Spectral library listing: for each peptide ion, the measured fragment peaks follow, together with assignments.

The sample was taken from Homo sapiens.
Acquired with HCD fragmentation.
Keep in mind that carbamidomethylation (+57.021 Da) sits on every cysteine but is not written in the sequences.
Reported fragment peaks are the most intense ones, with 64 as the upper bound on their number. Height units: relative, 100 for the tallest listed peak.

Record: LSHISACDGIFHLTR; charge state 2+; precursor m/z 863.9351
1390.690;20%[y12 iso1] 1389.690;19%[y12] 1313.677;5%
1276.606;66%[y11] 1259.597;6% 1258.623;6%
1200.594;10% 1199.605;7% 1189.575;16%[y10]
1118.536;19%[y9] 1107.559;5% 1086.564;5%
1085.560;5% 958.504;9%[y8] 937.463;5%
933.547;10% 854.934;4%[parent-H2O(2+)] 846.446;5%
843.481;32%[y7] 833.534;5% 807.891;4%
764.378;10%[y13(2+) iso1] 763.878;10%[y13(2+)] 751.890;12%
741.423;5% 703.364;5% 673.382;10%[y5]
660.367;5% 640.377;5% 538.299;5%[b5]
526.309;10%[y4] 478.241;6% 451.266;14%[b4]
423.271;11%[a4] 413.239;5%[y7-H2O(2+)] 391.198;5%
389.250;7%[y3] 366.177;5% 338.181;100%[b3]
320.171;42%[b3-H2O] 315.169;5% 314.171;11%
302.159;15% 290.161;6% 283.140;5%
276.163;5%[y2] 272.171;13% 253.092;4%
251.149;24%[int(HI)] 226.118;8% 225.098;15%[int(SH)]
223.155;25%[int(HI-CO)] 200.140;4% 185.128;13%
175.119;23%[y1] 157.133;10% 147.112;6%
138.066;6% 136.075;7% 129.102;11%
120.081;7%[imm. F] 110.071;71%[imm. H] 102.055;5%
101.071;5%
Match confidence: high, 99%

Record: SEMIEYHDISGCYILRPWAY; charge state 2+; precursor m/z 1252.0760
1915.900;15% 1842.493;12% 1750.834;62%[y14]
1613.780;97%[y13] 1499.750;52% 1498.753;23%[y12]
1441.678;11% 1385.662;100%[y11] 1348.654;41%
1347.667;19% 1298.634;46%[y10] 1244.079;23%
1222.559;12% 1221.565;11% 1210.593;11%
1171.036;13% 1126.017;14%[b18(2+)] 1118.483;40%[b9]
1090.476;15% 1022.480;10% 1005.400;76%[b8]
984.454;20%[b16(2+)] 957.452;23%[y15(2+)] 918.525;12%[y7]
890.370;39%[b7] 875.921;24%[y14(2+)] 815.982;11%
805.437;16%[y6] 802.042;12% 753.318;10%[b6]
692.351;24%[y5] 590.248;22%[b5] 543.781;11%
536.250;22%[y4] 497.216;11% 493.225;11%
461.205;52%[b4] 348.121;75%[b3] 334.998;9%
317.853;9% 301.130;16%[int(YH)] 284.139;12%[int(PW)]
273.733;10% 271.351;10% 253.093;15%[int(HD)]
243.134;10%[int(IE)] 217.082;59%[b2] 205.204;10%
190.196;9% 175.119;15% 166.903;11%
153.843;9% 138.055;38% 126.055;13%
120.081;14% 111.481;11% 110.071;23%[imm. H]
107.018;10% 104.053;10%[imm. M]
Match confidence: high, 99%